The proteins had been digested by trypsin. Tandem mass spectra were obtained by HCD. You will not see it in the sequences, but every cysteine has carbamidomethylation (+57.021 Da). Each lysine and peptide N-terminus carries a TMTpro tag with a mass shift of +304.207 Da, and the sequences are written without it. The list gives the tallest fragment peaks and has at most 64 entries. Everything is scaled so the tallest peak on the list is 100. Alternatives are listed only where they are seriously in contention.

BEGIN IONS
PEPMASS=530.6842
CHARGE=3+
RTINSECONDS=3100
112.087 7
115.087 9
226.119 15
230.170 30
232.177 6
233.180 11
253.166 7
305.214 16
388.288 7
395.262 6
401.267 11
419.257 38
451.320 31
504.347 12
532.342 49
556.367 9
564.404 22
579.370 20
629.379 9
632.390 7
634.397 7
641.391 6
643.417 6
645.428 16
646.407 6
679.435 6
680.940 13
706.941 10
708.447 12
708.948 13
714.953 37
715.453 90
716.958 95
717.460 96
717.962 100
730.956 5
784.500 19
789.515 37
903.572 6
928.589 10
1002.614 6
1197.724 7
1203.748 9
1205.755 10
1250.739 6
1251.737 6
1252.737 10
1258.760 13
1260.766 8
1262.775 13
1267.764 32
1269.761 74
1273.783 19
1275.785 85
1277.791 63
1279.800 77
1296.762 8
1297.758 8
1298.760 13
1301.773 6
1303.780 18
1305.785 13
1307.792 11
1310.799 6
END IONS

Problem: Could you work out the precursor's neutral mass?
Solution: Computed: 1589.031 Da. Method: (m/z − 1.00728) × 3.

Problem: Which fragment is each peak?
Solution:
  451.320 y1+ +K
  564.404 y2+ +L
  789.515 y4+ +PQ
  395.262 y4++
  419.257 b1+ +N
  532.342 b2+ +I
  645.428 b3+ +I
  401.267 b4++ +R
  928.589 y5-NH3+
  784.500 b4-NH3+
  504.347 a2+
  112.087 R-NH3 immonium
  305.214 cleaved tag

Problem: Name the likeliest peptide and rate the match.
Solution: NIIRPQLK, high

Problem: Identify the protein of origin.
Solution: Exosome complex component 10 (EXOSC10, Q01780, Homo sapiens), residues 179 to 186.

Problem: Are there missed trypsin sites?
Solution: No, none.

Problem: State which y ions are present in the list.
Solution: y1, y2 and y4.